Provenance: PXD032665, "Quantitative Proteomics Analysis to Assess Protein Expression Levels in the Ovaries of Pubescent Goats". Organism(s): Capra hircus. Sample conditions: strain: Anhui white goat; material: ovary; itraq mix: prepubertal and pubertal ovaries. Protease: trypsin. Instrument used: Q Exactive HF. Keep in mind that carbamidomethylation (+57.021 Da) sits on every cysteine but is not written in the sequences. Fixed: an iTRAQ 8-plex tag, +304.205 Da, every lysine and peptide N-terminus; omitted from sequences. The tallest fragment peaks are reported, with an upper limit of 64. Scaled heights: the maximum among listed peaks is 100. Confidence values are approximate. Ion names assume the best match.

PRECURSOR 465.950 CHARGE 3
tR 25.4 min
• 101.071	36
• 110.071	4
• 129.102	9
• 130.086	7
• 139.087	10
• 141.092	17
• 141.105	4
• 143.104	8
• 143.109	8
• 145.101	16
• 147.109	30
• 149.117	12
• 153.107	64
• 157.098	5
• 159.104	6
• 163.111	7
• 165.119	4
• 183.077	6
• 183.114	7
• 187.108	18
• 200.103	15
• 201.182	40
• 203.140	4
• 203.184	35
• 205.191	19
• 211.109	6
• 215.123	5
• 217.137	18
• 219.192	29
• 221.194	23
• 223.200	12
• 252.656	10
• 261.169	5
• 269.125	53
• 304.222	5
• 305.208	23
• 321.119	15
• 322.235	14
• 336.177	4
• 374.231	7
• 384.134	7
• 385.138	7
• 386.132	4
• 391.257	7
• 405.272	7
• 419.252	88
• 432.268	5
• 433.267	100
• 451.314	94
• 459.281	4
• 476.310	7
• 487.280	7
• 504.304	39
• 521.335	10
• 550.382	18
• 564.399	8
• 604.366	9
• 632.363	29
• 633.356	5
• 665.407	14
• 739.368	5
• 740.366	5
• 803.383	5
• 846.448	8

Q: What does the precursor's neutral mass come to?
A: 1394.828 Da, calculated as (m/z − 1.00728) × 3.

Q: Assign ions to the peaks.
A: y1 +K 451.314; y2 +V 550.382; y3 +D 665.407; b1 +Q 433.267; b2 +A 504.304; b3 +Q 632.363; b5 +VD 846.448; y4-NH3++ 374.231; b2-NH3 487.280; a1 405.272; a2 476.310; a3 604.366; imm Q 101.071; intact tag 305.208

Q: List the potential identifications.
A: QAQVDVK
Confidence in the match: firm
Could also be: none in contention

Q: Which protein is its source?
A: Succinate--CoA ligase [ADP-forming] subunit beta, mitochondrial (SUCLA2, A0A8C2Y366), residues 452 to 458.

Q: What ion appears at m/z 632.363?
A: m/z 632.363: b3, the first 3 residues (QAQ), charge 1+.